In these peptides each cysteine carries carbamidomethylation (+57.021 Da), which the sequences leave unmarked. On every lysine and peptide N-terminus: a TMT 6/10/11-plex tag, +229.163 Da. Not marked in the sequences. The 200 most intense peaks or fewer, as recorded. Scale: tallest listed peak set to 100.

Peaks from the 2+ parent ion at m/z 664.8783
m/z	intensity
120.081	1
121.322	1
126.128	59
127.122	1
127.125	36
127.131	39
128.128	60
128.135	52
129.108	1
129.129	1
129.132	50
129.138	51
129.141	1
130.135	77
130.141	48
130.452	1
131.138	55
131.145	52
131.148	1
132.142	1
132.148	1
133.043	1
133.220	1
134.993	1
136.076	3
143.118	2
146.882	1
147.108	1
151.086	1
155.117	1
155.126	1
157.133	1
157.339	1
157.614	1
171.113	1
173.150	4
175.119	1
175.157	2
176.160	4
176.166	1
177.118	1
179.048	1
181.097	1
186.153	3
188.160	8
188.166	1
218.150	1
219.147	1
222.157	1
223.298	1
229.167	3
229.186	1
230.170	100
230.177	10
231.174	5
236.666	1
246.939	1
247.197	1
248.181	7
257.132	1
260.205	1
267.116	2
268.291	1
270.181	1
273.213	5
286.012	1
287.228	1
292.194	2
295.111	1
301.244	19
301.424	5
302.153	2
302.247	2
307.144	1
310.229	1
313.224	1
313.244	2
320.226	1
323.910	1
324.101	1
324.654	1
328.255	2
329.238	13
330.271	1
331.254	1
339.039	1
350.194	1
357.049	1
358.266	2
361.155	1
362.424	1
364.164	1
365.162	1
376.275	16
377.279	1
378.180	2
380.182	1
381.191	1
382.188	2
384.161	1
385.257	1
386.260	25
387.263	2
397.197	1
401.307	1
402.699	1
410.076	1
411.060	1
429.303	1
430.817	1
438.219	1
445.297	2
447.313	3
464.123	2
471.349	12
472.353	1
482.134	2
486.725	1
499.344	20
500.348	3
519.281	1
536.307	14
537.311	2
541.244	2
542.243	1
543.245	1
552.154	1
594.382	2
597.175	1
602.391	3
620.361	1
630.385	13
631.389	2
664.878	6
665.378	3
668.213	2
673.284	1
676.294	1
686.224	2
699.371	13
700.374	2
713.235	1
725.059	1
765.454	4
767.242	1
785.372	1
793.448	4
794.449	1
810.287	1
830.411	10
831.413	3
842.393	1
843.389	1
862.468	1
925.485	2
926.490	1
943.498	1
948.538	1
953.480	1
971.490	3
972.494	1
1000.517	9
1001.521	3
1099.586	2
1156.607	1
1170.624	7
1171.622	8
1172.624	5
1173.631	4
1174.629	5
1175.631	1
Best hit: VGIMYCK
Est. probability: 99%
Not ruled out: nothing close
Formula: C54[13C]8H103N11[15N]2O14S2 | Order taken from the database: none
Peak annotations:
m/z 126.128: reporter ion
m/z 127.122: reporter ion
m/z 127.125: reporter ion
m/z 127.131: reporter ion
m/z 128.128: reporter ion
m/z 128.135: reporter ion
m/z 129.129: reporter ion
m/z 129.132: reporter ion
m/z 129.138: reporter ion
m/z 129.141: reporter ion
m/z 130.135: reporter ion
m/z 130.141: reporter ion
m/z 131.138: reporter ion
m/z 131.145: reporter ion
m/z 131.148: reporter ion
m/z 132.142: reporter ion iso1
m/z 132.148: reporter ion iso1
m/z 133.043: C(cam) immonium
m/z 136.076: Y immonium
m/z 143.118: internal GI-CO
m/z 171.113: internal GI
m/z 230.170: tag ion
m/z 231.174: tag ion iso1
m/z 267.116: internal MY-CO
m/z 295.111: internal MY
m/z 301.244: a1
m/z 302.153: internal GIM
m/z 302.247: a1 iso1
m/z 324.101: internal YC
m/z 329.238: b1
m/z 358.266: a2
m/z 376.275: y1
m/z 377.279: y1 iso1
m/z 386.260: b2
m/z 387.263: b2 iso1
m/z 471.349: a3
m/z 472.353: a3 iso1
m/z 499.344: b3
m/z 500.348: b3 iso1
m/z 519.281: y2-NH3
m/z 536.307: y2
m/z 537.311: y2 iso1
m/z 602.391: a4
m/z 630.385: b4
m/z 631.389: b4 iso1
m/z 664.878: p²⁺
m/z 665.378: p²⁺ iso1
m/z 699.371: y3
m/z 700.374: y3 iso1
m/z 765.454: a5
m/z 793.448: b5
m/z 794.449: b5 iso1
m/z 830.411: y4
m/z 831.413: y4 iso1
m/z 925.485: a6
m/z 926.490: a6 iso1
m/z 943.498: y5
m/z 953.480: b6
m/z 1000.517: y6
m/z 1001.521: y6 iso1

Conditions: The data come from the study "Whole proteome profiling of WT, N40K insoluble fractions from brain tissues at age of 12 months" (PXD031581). Biological source: Mus musculus. Digestion of the proteins employed trypsin. The instrument was Q Exactive HF, and the fragmentation method was HCD.